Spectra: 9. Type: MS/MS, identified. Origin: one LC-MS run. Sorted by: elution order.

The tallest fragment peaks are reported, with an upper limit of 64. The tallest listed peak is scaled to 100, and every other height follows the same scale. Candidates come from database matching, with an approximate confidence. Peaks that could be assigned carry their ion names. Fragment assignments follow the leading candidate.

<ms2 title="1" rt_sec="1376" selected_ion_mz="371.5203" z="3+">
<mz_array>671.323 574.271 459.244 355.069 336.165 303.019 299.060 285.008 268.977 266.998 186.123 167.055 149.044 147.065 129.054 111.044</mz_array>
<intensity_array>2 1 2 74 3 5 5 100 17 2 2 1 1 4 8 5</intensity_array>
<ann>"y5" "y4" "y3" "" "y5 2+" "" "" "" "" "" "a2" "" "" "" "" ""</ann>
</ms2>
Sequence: NVEVPDHFR [90%]
Cleavages seen: 3 of 8
Observed mass: 1111.539 Da

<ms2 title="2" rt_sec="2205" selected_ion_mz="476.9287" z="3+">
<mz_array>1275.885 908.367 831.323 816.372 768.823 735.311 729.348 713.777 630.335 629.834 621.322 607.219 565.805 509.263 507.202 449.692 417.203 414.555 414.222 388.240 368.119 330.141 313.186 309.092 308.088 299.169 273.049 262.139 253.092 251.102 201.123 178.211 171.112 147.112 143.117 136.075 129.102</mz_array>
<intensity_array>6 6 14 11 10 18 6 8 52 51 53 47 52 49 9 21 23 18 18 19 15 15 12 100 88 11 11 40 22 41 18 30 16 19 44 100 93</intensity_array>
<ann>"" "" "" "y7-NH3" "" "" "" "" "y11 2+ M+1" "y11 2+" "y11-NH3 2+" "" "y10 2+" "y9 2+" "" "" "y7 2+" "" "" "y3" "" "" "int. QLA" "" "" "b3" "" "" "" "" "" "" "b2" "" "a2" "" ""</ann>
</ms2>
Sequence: AVQLAISWGDGRR [90%]
Cleavages seen: 5 of 12
Observed mass: 1427.764 Da

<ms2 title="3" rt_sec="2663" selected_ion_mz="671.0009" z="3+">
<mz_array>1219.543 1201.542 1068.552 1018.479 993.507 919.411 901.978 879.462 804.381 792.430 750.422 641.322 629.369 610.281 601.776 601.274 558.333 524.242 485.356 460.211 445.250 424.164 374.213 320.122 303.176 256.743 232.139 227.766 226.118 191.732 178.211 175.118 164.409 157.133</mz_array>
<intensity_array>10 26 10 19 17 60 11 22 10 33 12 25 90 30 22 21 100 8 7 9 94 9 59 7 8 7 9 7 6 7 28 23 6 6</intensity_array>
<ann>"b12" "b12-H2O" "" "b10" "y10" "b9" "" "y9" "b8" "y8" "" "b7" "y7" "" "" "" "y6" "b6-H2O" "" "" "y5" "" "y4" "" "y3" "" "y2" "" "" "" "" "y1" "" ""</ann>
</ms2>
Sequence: TPGTGQVYDVNSYALAAAGR [99%]
Cleavages seen: 13 of 19
Observed mass: 2009.981 Da

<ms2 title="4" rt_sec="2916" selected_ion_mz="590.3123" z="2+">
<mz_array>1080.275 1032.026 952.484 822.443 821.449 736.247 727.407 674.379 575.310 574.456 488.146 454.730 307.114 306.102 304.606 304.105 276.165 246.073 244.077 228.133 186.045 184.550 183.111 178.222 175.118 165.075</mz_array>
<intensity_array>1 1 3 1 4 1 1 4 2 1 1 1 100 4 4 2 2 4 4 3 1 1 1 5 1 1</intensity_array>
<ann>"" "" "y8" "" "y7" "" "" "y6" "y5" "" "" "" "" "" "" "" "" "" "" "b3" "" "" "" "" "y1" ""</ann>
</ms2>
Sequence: GAVMFVTDLAR [90%]
Cleavages seen: 5 of 10
Observed mass: 1178.610 Da

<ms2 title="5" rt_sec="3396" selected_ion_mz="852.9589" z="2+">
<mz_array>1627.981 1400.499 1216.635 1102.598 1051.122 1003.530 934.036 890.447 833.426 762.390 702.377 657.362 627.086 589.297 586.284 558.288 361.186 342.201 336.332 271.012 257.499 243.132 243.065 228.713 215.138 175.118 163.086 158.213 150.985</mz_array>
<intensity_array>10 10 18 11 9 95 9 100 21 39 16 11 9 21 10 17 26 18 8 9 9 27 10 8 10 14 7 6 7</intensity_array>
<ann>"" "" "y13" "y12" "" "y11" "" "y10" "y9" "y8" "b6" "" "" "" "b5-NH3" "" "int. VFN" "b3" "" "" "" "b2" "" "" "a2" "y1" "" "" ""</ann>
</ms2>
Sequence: IEVFNVIGAGGTVAMAR [99%]
Cleavages seen: 9 of 16
Observed mass: 1703.903 Da

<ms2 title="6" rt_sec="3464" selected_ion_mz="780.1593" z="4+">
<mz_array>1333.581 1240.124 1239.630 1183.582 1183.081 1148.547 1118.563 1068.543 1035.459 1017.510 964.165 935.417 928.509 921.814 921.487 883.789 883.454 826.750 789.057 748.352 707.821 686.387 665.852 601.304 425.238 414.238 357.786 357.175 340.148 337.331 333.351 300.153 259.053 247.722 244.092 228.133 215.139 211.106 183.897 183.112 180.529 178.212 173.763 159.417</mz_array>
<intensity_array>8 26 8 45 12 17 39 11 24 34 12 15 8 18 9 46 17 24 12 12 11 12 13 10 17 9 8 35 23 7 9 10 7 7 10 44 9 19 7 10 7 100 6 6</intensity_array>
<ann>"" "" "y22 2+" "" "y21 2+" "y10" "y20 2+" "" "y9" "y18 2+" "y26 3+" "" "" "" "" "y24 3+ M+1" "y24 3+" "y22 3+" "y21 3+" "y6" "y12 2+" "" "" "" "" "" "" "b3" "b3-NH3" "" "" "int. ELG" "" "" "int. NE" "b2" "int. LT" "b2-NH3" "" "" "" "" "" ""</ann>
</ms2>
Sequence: LNELGLIETTPGRPLVHELTDAGWAVC[Carbamidomethyl]R [90%]
Cleavages seen: 11 of 27
Observed mass: 3116.608 Da

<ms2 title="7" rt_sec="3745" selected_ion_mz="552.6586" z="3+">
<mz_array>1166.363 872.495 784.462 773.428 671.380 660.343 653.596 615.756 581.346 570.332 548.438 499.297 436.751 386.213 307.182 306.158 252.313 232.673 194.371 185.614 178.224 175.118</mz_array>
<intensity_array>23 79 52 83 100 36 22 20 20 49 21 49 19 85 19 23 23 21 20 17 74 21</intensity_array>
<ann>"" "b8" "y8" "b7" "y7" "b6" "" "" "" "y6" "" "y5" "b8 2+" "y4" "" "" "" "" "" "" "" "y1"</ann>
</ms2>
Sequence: FGRLDALVLTALGGPR [99%]
Cleavages seen: 8 of 15
Observed mass: 1654.954 Da

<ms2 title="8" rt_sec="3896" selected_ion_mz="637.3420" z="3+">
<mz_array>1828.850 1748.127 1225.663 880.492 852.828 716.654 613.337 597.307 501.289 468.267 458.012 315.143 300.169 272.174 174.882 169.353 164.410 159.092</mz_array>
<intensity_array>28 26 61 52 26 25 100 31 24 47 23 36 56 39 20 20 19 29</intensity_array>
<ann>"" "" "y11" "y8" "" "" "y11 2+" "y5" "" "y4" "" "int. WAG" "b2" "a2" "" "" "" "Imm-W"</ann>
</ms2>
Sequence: IWAGWAPTFGILEHVGR [90%]
Cleavages seen: 5 of 16
Observed mass: 1909.004 Da

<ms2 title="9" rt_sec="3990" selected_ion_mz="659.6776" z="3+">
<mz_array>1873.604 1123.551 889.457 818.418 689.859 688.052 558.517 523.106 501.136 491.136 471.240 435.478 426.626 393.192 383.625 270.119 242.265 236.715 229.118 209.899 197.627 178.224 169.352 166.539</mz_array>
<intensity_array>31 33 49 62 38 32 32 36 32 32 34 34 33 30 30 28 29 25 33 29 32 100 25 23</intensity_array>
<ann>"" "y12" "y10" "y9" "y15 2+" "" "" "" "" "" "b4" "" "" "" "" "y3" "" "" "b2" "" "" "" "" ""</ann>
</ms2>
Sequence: IDIEQALAYAAAHGLAVHGG [90%]
Cleavages seen: 7 of 19
Observed mass: 1976.011 Da

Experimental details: Taxonomy: Mycolicibacterium smegmatis. Sample details: material: cells; genotype: CarD-FLAG; treatment: anhydrotetracycline induction; dose: 1 ng/mL anhydrotetracycline; time: stationary phase (24 h); medium: Middlebrook 7H9 with 0.2% glycerol and 0.05% Tween 80; extract: anti-FLAG immunoprecipitation eluate. Proteins were proteolysed with trypsin. Spectra were recorded on Orbitrap Fusion Lumos using HCD fragmentation.